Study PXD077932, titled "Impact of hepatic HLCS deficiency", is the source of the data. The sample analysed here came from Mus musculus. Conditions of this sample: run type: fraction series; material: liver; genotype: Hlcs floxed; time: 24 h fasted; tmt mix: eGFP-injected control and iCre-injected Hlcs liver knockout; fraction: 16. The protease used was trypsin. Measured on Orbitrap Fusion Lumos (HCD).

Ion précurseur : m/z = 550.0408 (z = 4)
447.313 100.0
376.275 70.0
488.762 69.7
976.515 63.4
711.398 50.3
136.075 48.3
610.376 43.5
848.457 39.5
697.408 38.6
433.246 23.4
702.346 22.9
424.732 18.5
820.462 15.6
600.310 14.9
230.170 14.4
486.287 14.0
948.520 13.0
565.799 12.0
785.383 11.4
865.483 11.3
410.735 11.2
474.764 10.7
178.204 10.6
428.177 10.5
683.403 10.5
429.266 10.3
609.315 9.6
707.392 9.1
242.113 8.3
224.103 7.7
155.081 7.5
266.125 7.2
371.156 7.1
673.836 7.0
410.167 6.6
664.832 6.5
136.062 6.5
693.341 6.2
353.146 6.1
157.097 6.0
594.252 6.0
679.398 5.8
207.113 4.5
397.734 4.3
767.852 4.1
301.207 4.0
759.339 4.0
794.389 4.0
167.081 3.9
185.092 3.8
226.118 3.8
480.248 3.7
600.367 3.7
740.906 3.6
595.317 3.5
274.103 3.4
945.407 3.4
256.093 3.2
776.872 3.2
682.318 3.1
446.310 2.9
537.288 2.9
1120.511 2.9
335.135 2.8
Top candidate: (tmt)-AQGPQHQPGSEGPSYAK(tmt) (confidence 0.99)
Mods: a TMT 6/10/11-plex tag on the N-terminus and a TMT 6/10/11-plex tag on K17
Formula: C90[13C]8H151N25[15N]2O30
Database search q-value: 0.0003
From protein: Mitochondrial import inner membrane translocase subunit TIM50 (Timm50, Q9D880)
Taxon: Mus musculus
Observed mass: 2196.134 Da
Residues the ladder does not order: P4-Q5
Marked peaks: {"immonium Y": 136.08, "int GP": 155.08, "int PS-28": 157.10, "int PS-18": 167.08, "int PS": 185.09, "int PGS-18": 224.10, "int PQ": 226.12, "whole tag": 230.17, "int PGS": 242.11, "int GSE-18": 256.09, "int QH": 266.13, "int GSE": 274.10, "b1": 301.21, "int PGSE": 371.16, "y1": 376.28, "y5^2": 397.73, "b6^2": 424.73, "int PGSEG": 428.18, "b2": 429.27, "y2": 447.31, "b7-17^2": 480.25, "b3": 486.29, "b7^2": 488.76, "b8^2": 537.29, "b9^2": 565.80, "b10-18^2": 600.31, "b10^2": 609.32, "y3": 610.38, "b11-18^2": 664.83, "b11^2": 673.84, "y4-18": 679.40, "a5": 683.40, "b12-18^2": 693.34, "y4": 697.41, "b12^2": 702.35, "b5": 711.40, "b14-18^2": 785.38, "b14^2": 794.39, "a6": 820.46, "b6": 848.46, "a7": 948.52, "b7": 976.52}